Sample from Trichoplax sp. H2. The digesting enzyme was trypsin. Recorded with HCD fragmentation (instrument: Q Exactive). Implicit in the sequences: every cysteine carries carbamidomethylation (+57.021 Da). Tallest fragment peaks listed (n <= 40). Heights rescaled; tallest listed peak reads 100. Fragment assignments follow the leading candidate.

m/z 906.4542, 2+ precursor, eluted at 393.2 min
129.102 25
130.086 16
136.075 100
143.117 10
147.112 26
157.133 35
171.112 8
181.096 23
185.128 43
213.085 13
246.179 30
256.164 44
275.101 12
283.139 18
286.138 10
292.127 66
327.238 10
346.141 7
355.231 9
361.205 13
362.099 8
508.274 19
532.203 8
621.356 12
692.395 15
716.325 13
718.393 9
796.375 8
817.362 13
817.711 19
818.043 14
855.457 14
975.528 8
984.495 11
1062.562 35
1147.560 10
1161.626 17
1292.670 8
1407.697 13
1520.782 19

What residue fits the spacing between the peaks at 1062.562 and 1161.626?
Measured gap 99.064 versus residue mass 99.068: a match to valine (V).

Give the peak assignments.
y1 +K at 147.112, y6 at 718.393, y9 +SAV at 975.528, y10 +S at 1062.562, y11 +V at 1161.626, y12 +M at 1292.670, y13 +D at 1407.697, y14 +I at 1520.782, b2 +YQ at 292.127, y1-H2O at 129.102, y1-NH3 at 130.086, b2-NH3 at 275.101, AV-CO internal at 143.117, AV internal at 171.112, DMV internal at 346.141, immonium Y at 136.075

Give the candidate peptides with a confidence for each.
YQIDMVSSAVTDLIEK
Confidence: firm

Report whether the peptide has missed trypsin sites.
There are none.

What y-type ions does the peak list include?
y1, y6, y9, y10, y11, y12, y13 and y14.